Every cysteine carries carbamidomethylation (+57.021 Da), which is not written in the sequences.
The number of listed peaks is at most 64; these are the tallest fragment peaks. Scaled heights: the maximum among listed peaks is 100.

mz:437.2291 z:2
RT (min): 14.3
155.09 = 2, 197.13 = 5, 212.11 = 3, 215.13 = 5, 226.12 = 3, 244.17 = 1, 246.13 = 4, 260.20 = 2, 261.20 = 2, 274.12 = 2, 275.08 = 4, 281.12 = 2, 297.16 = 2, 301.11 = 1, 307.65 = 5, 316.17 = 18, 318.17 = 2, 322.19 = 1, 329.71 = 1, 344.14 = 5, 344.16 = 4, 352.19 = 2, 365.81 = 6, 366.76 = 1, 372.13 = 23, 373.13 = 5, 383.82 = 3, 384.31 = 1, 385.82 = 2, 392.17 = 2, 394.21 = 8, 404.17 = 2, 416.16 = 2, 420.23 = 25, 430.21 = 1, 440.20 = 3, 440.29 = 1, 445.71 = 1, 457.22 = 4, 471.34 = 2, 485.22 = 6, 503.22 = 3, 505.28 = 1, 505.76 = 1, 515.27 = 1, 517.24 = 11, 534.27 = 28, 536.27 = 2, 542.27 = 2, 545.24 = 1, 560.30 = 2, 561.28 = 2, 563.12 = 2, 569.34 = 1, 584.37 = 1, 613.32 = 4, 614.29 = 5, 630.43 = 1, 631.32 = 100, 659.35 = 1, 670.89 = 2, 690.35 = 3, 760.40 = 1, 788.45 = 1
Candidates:
1. ELPNCLK | probable
PTMs: only the fixed ones; Molecular formula: C37H64N10O12S; Share of listed intensity explained: 65%; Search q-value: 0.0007; From protein: Protein S100 (JEQ12_000892, A0A836D6Y9); Protein positions: 40-46; Protein's organism: Ovis aries; Neutral mass: 872.444 Da; Stretches of unproven order: E1-L2, L6-K7
Annotation:
155.09 = 2 (n/a), 197.13 = 5 (n/a), 212.11 = 3 (n/a), 215.13 = 5 (n/a), 226.12 = 3 (n/a), 244.17 = 1 (n/a), 246.13 = 4 (CL-CO internal), 260.20 = 2 (y2), 261.20 = 2 (n/a), 274.12 = 2 (CL internal), 275.08 = 4 (n/a), 281.12 = 2 (n/a), 297.16 = 2 (n/a), 301.11 = 1 (n/a), 307.65 = 5 (y5-NH3++), 316.17 = 18 (y5++), 318.17 = 2 (n/a), 322.19 = 1 (n/a), 329.71 = 1 (n/a), 344.14 = 5 (n/a), 344.16 = 4 (n/a), 352.19 = 2 (n/a), 365.81 = 6 (n/a), 366.76 = 1 (n/a), 372.13 = 23 (PNC internal), 373.13 = 5 (n/a), 383.82 = 3 (n/a), 384.31 = 1 (n/a), 385.82 = 2 (n/a), 392.17 = 2 (n/a), 394.21 = 8 (n/a), 404.17 = 2 (n/a), 416.16 = 2 (n/a), 420.23 = 25 (y3), 430.21 = 1 (n/a), 440.20 = 3 (n/a), 440.29 = 1 (n/a), 445.71 = 1 (n/a), 457.22 = 4 (n/a), 471.34 = 2 (n/a), 485.22 = 6 (LPNC internal), 503.22 = 3 (n/a), 505.28 = 1 (n/a), 505.76 = 1 (n/a), 515.27 = 1 (n/a), 517.24 = 11 (y4-NH3), 534.27 = 28 (y4), 536.27 = 2 (n/a), 542.27 = 2 (n/a), 545.24 = 1 (n/a), 560.30 = 2 (n/a), 561.28 = 2 (n/a), 563.12 = 2 (n/a), 569.34 = 1 (n/a), 584.37 = 1 (n/a), 613.32 = 4 (n/a), 614.29 = 5 (y5-NH3), 630.43 = 1 (n/a), 631.32 = 100 (y5), 659.35 = 1 (n/a), 670.89 = 2 (n/a), 690.35 = 3 (n/a), 760.40 = 1 (n/a), 788.45 = 1 (n/a)

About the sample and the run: Sample organism: Ovis aries. Enzyme: trypsin. Instrument of acquisition: timsTOF Pro.